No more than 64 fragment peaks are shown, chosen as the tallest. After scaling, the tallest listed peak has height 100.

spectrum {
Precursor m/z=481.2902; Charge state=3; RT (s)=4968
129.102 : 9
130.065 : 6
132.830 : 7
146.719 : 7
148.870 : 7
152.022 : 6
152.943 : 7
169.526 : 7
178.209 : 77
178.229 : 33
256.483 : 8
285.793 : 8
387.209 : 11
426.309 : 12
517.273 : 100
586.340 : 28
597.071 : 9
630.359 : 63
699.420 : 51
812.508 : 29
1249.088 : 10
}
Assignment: KAILC[Carbamidomethyl]LLLGGVER, highly likely, 90%
Elemental formula: C64H116N18O17S; Monoisotopic mass: 1440.8487 Da; Precursor mass error: +0.1 ppm; Intensity explained: 59%; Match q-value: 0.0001; Species: Homo sapiens
Ion assignments: 517.27 -> y5, 630.36 -> y6, 426.31 -> b4, 586.34 -> b5, 699.42 -> b6, 812.51 -> b7, 387.21 -> internal ILC[Carbamidomethyl]

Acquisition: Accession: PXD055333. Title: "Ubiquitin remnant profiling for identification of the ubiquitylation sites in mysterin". Source species: Homo sapiens. Conditions of this sample: strain: HEK293T; material: cells; genotype: mysterin RING finger and RZ finger mutant (H4014N/H4509A) overexpression; extract: K-ε-GG ubiquitin remnant peptide enrichment. Digestion was done with trypsin. Data were collected with HCD fragmentation on Orbitrap Fusion Lumos.